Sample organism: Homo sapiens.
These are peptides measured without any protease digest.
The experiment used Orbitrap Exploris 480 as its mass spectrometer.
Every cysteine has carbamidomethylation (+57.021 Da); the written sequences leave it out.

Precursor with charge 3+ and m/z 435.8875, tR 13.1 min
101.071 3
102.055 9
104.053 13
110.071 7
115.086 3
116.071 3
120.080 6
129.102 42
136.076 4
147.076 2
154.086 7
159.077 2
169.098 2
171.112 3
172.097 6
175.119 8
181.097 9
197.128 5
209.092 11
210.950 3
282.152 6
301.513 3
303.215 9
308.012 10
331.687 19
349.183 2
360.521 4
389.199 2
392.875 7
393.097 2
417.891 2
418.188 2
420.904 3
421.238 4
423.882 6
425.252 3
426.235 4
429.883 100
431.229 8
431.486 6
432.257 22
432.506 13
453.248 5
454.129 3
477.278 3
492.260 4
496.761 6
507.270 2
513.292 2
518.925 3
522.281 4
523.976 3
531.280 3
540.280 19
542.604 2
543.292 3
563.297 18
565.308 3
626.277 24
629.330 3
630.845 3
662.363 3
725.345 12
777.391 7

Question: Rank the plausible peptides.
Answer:
#1 EPSSKDVMEKR (0.99)

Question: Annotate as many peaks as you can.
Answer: {"a1": 102.055, "imm(M)": 104.053, "y1": 175.119, "b2-18": 209.092, "y4^2": 282.152, "y2": 303.215, "y5^2": 331.687, "y9^3": 360.521, "y6^2": 389.199, "y10^3": 392.875, "prec-18^3": 429.883, "y3": 432.257, "y7^2": 453.248, "y8^2": 496.761, "y9-18^2": 531.280, "y9^2": 540.280, "y4": 563.297, "b6-18": 626.277, "y5": 662.363, "b7-18": 725.345, "y6": 777.391}